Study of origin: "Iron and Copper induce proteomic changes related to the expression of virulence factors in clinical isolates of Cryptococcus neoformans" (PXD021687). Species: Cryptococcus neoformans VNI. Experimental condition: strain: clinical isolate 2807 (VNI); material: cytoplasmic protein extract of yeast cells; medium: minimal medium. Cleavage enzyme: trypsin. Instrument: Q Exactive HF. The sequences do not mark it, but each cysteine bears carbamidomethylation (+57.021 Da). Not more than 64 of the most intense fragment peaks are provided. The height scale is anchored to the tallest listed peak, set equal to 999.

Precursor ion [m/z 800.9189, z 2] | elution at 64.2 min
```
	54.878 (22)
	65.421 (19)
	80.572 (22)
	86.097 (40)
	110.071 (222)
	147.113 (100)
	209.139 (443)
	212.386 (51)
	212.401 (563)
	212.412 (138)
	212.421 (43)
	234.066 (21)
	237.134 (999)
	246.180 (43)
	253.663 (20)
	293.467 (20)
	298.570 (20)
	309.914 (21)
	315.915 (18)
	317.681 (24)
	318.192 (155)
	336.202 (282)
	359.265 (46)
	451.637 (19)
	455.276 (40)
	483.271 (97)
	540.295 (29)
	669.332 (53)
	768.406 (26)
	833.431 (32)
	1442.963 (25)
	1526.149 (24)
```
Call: HVVFGEVSSGQDLVK, probability 0.99
Mods: none | Formula: C71H113N19O23 | Calculated monoisotopic mass: 1599.8257 Da | Matched intensity: 71% | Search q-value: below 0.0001 | Neutral mass: 1599.823 Da | Residues whose order the peaks leave open: H1-V2, S8-D12
Fragment ions: 237.134 (b2); 209.139 (a2); 336.202 (b3); 110.071 (imm H); 318.192 (b3-H2O); 147.113 (y1); 483.271 (b4); 669.332 (b6); 359.265 (y3); 246.180 (y2); 455.276 (a4); 86.097 (imm L/I); 833.431 (y8); 540.295 (b5); 768.406 (b7)